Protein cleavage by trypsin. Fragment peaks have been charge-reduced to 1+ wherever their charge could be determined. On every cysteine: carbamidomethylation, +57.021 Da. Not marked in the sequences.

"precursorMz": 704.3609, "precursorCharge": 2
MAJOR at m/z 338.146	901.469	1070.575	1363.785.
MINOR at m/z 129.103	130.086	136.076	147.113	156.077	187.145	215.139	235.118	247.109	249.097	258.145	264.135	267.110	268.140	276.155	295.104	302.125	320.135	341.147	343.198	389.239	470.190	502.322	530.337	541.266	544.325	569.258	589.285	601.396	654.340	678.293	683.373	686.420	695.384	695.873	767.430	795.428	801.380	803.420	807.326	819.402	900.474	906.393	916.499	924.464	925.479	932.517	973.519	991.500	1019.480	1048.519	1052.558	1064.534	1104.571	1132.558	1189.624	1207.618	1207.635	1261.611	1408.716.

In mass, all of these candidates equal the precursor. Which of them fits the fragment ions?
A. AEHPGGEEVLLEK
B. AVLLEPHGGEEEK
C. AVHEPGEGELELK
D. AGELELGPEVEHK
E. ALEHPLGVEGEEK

Option A.

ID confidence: 99%
Fragment annotation:
y_1: 147.113
y_2: 276.155
y_3: 389.239
y_4: 502.322
y_5: 601.396
y_8: 916.499
y_9: 973.519
y_10: 1070.575
y_11: 1207.635
b_3: 338.146
b_8: 807.326
b_9: 906.393
b_10: 1019.480
b_11: 1132.558
b_12: 1261.611
y_1-18: 129.103
y_1-17: 130.086
y_2-18: 258.145
y_10-18: 1052.558
y_11-18: 1189.624
b_3-18: 320.135
a_11: 1104.571
internal HP: 235.118
internal EH-18: 249.097
internal EH: 267.110
internal PGGE: 341.147
internal PGGEE: 470.190
internal PGGEEV: 569.258